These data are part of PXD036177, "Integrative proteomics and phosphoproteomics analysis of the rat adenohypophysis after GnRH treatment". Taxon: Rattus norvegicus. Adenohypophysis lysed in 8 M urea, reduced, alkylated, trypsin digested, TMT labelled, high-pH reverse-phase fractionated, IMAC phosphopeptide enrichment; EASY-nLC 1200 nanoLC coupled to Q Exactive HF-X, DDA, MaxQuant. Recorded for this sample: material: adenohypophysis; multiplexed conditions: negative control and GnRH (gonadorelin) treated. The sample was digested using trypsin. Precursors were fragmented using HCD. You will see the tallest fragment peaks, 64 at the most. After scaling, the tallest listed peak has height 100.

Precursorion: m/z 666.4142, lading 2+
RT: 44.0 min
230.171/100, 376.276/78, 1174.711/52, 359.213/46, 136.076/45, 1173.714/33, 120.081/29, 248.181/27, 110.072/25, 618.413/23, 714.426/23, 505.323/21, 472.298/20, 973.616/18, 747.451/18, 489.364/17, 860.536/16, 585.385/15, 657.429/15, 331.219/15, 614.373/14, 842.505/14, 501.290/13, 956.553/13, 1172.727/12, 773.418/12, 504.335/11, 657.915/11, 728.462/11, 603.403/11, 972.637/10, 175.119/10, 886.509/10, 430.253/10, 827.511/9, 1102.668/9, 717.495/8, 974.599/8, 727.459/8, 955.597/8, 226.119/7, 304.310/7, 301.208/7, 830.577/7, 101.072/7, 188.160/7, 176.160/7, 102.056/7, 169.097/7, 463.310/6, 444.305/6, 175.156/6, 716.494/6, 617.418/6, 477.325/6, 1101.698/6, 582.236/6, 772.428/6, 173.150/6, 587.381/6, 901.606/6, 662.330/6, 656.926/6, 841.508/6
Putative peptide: [TMT6plex]-ELLELEK[TMT6plex]
Match confidence: very strong, 99%
Mods: a TMT 6/10/11-plex tag on the N-terminus and a TMT 6/10/11-plex tag on K7
Chemical formula: C55[13C]8H108N10[15N]2O18
Theoretical neutral mass: 1330.8114 Da
Bond coverage: 6 of 6
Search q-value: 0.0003
Protein match: Protein piccolo (Pclo, Q9JKS6)
Protein positions: 3164-3170
Neutral mass: 1330.814 Da
Order not shown by the fragments: none
Marked peaks: 376.276 (y1); 505.323 (y2); 618.413 (y3); 747.451 (y4); 860.536 (y5); 973.616 (y6); 359.213 (b1); 472.298 (b2); 585.385 (b3); 714.426 (b4); 827.511 (b5); 956.553 (b6); 955.597 (y6-18); 331.219 (a1); 444.305 (a2); 102.056 (E immonium); 230.171 (tag ion)
Probably mixed in: [TMT6plex]-EAALLNLK[TMT6plex] (2+), giving 430.253 (b2); 489.364 (y2); 501.290 (b3); 603.403 (y3); 614.373 (b4); 716.494 (y4); 727.459 (b5)